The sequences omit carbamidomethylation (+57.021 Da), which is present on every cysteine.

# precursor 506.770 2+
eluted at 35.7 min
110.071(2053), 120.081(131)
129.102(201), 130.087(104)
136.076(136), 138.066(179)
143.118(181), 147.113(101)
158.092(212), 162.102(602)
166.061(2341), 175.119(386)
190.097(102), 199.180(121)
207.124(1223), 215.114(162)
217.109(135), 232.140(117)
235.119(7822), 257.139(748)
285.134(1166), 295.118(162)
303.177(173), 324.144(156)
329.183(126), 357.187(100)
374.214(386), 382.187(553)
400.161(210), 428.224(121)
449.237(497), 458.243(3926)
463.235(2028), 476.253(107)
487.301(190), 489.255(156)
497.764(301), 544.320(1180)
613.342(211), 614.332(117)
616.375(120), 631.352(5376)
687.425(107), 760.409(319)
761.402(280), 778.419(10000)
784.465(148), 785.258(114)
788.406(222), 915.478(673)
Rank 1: PHFSGLAAGR 99%
PTMs: none | Chemical formula: C45H69N15O12 | Calculated mass: 1011.5250 Da | Matched intensity: 82% | Species: Homo sapiens | Observed mass: 1011.525 Da
Fragment ions:
y8: 778.419
b2: 235.119
y7: 631.352
y9²⁺: 458.243
H immonium: 110.071
a2: 207.124
y6: 544.320
internal-HF: 285.134
internal-HF-CO: 257.139
y9: 915.478
b3: 382.187
y9-H2O²⁺: 449.237
y4: 374.214
y1: 175.119
y8-H2O: 760.409
prec-H2O²⁺: 497.764
y1-NH3: 158.092
y7-H2O: 613.342
y5: 487.301
y3: 303.177
y2-NH3: 215.114
b2-H2O: 217.109
F immonium: 120.081
internal-SGLA: 329.183
y2: 232.140
y4-NH3: 357.187

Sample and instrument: Source organism: Homo sapiens. The data were collected using HCD fragmentation.